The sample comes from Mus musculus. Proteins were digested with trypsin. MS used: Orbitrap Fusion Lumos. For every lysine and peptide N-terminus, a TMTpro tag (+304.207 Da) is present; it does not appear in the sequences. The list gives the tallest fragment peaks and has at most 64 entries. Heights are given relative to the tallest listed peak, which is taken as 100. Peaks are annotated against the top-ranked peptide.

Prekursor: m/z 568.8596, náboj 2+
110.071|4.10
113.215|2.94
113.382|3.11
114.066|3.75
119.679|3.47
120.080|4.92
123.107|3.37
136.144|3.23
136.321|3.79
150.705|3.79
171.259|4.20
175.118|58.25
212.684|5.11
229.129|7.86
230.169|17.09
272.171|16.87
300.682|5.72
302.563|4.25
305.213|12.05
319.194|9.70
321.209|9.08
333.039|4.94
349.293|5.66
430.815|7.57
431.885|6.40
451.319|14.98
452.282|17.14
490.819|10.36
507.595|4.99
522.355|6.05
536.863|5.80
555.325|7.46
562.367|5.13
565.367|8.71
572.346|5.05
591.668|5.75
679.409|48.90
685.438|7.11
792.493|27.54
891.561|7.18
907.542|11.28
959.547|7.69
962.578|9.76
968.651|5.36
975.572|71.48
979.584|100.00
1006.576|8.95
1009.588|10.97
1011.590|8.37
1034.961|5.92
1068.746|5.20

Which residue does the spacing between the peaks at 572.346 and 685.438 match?
A difference of 113.092 is observed; it matches leucine or isoleucine (L/I), residue mass 113.084.

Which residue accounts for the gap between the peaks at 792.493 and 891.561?
Difference 99.068, in line with valine (V) (residue mass 99.068).

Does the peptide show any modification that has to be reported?
No modifications to list.

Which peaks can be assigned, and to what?
120.080	immonium F
175.118	y1
229.129	y2-NH3
305.213	cleaved tag
452.282	b1
555.325	y5-NH3
565.367	b2
572.346	y5
679.409	b3
685.438	y6
792.493	b4
891.561	b5

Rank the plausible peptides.
FINLVAR
P(correct): 98%
Other contenders: -

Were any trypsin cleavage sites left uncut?
No missed cleavages.

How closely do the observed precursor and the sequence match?
That is an error of +0.7 ppm, since the calculated m/z is 568.8592.